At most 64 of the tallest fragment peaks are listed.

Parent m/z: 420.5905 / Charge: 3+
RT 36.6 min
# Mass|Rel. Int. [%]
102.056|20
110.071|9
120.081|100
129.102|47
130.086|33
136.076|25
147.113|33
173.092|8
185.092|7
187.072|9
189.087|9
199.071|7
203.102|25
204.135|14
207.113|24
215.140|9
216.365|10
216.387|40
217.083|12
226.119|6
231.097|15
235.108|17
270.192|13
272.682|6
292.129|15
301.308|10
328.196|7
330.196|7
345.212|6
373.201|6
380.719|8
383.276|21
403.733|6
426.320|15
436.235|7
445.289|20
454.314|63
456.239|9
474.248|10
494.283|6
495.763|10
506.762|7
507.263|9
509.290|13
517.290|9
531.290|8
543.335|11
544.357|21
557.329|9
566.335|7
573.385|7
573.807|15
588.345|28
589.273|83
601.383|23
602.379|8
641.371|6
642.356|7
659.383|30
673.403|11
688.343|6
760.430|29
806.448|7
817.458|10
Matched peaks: 147.113 y1+, 345.212 y3+, 588.345 y5+, 659.383 y6+, 330.196 y6++, 806.448 y7+, 403.733 y7++, 270.192 b2+, 383.276 b3+, 454.314 b4+, 601.383 b5+, 557.329 b10++, 129.102 y1-H2O+, 130.086 y1-NH3+, 641.371 y6-H2O+, 642.356 y6-NH3+, 328.196 b6-NH3++, 426.320 a4+, 573.385 a5+, 120.081 imm. F
Best hit: RLLAFASRPTK (almost certain, 99%)
Elemental formula: C57H98N18O14
Theoretical neutral mass: 1258.7510 Da
Error: -1.0 ppm
Share of listed intensity explained: 43%
Cleavages seen: 7 of 10
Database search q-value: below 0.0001
Protein: Rho guanine nucleotide exchange factor TIAM1 (Tiam1, Q60610)
Residues whose order the peaks leave open: R1-L2, S7-R8, P9-T10

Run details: Derived from Mus musculus. The sample: strain: C57BL/10J; extract: SDS lysate, MED FASP LysC and trypsin digest. The protease used was trypsin. Measured on Q Exactive HF (HCD).